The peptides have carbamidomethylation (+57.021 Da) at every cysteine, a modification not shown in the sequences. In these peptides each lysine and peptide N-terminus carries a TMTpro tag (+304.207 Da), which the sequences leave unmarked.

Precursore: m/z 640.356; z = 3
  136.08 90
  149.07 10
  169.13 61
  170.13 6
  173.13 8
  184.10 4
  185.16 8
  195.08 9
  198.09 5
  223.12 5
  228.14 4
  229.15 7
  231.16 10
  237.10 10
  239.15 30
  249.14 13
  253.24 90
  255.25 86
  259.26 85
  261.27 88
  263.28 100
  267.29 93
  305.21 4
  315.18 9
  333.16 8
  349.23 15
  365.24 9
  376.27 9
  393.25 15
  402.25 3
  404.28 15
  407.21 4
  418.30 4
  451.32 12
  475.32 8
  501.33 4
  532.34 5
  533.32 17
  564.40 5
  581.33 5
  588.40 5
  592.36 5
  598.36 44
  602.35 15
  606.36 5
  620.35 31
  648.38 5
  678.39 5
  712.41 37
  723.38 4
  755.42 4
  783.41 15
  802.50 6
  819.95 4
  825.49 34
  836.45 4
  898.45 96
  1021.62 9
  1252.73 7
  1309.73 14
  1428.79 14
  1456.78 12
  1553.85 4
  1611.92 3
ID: VESYDPVLNPVLNR 99%
PTMs: only the fixed ones
Calculated mass: 1918.0485 Da
Bonds covered: 9 of 13
Fragment matches: b5 (898.45), imm. Y (136.08), y5 (598.36), y6 (712.41), y7 (825.49), b3 (620.35), b2 (533.32), b1 (404.28), b4 (783.41), b3-H2O (602.35), y9 (1021.62), a3 (592.36), y5-NH3 (581.33), whole tag (305.21), a4 (755.42), y3 (402.25)

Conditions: Organism of origin: Cricetulus griseus. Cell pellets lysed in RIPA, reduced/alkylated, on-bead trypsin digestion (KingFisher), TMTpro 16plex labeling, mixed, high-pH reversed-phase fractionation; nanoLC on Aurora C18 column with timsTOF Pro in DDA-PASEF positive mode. The proteins had been digested by trypsin. Instrument: timsTOF Pro.